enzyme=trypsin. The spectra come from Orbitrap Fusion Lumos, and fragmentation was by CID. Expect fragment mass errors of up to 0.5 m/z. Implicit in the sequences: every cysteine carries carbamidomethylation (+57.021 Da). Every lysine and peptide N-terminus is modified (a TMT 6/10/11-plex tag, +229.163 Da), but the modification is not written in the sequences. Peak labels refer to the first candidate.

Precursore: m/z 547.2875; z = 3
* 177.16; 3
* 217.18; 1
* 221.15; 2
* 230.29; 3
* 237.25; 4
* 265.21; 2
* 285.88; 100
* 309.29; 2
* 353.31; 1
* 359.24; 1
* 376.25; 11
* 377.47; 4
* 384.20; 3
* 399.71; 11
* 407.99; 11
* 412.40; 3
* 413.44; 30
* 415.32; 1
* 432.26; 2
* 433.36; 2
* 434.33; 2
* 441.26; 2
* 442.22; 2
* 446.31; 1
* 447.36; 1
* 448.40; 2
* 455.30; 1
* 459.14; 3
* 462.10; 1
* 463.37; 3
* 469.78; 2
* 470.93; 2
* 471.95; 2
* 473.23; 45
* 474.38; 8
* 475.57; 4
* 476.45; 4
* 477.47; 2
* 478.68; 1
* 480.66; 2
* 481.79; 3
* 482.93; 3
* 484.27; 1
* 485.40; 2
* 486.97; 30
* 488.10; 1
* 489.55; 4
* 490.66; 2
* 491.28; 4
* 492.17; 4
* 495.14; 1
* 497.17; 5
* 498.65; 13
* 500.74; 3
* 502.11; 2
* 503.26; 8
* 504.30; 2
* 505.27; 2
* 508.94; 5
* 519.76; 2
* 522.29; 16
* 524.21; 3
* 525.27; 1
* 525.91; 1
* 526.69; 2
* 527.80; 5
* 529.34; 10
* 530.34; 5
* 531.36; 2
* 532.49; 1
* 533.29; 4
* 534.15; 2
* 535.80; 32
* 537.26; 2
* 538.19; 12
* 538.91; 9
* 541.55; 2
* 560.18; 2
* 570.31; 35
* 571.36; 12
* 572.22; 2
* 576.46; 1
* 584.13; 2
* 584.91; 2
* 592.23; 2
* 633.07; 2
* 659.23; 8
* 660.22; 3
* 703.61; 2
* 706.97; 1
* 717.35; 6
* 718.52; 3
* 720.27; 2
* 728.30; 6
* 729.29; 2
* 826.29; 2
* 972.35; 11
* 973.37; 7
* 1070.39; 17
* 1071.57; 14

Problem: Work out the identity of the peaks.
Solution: y3²⁺ (285.88); y1 (376.25); y5²⁺ (407.99); b6²⁺ or b7-H3PO4²⁺ (413.44); y2 (473.23); y2 13C (474.38); b8-H3PO4²⁺ (486.97); y6²⁺ (491.28); b3 (503.26); b3 13C (504.30); b8²⁺ (535.80); y3 (570.31); y3 13C (571.36); b5 (659.23); b5 13C (660.22); y4 (717.35); y4 13C (718.52); b6-H3PO4 (728.30); b6-H3PO4 13C (729.29); b6 (826.29); b8-H3PO4 (972.35); b8-H3PO4 13C (973.37); b8 (1070.39); b8 13C (1071.57)

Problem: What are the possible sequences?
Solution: DSAGVS[Phospho]PFPPK [confident]

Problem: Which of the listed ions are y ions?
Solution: y1, y2, y3, y4, y5 and y6.

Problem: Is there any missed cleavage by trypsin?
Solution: No, none.

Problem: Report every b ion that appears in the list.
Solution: b3, b5, b6 and b8.

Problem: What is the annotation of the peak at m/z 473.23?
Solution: The ion at m/z 473.23 is y2, corresponding to the last 2 residues (PK), charge 1+.